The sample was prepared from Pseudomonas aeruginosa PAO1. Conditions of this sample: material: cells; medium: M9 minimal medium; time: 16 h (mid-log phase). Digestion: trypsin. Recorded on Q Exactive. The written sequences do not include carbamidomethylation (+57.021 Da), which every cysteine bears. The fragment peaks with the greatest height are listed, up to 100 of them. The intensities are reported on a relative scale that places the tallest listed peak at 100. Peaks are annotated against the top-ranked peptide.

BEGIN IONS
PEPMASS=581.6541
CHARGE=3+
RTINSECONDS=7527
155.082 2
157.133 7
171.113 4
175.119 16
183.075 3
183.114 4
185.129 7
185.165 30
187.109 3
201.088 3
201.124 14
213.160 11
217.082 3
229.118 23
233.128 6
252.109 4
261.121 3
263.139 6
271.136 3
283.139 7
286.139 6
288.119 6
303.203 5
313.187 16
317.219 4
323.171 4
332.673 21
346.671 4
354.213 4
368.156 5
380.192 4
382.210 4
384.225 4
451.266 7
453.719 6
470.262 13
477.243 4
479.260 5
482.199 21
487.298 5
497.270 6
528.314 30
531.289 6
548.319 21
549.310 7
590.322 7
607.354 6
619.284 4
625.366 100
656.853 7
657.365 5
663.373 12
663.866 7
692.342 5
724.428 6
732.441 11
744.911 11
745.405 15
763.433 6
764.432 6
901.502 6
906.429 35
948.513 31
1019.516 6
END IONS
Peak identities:
303.203 → y3
528.314 → y5
625.366 → y6
313.187 → y6++
724.428 → y7
368.156 → b3
482.199 → b4
692.342 → b6
346.671 → b6++
906.429 → b8
453.719 → b8++
1019.516 → b9
656.853 → b12++
283.139 → int PQG
323.171 → int PPQ
380.192 → int PPQG
382.210 → int PQGV
479.260 → int PPQGV
Potential peptides:
- TEHNPLVDLVPPQGVK, probability 99%
Modified residues: none | Monoisotopic mass: 1741.9363 Da | Backbone bonds with an ion: 9 of 15 | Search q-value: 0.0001 | From protein: Ribosomal protein uS12 methylthiotransferase RimO (rimO, Q9I541) | Organism: Pseudomonas aeruginosa | Observed mass: 1741.940 Da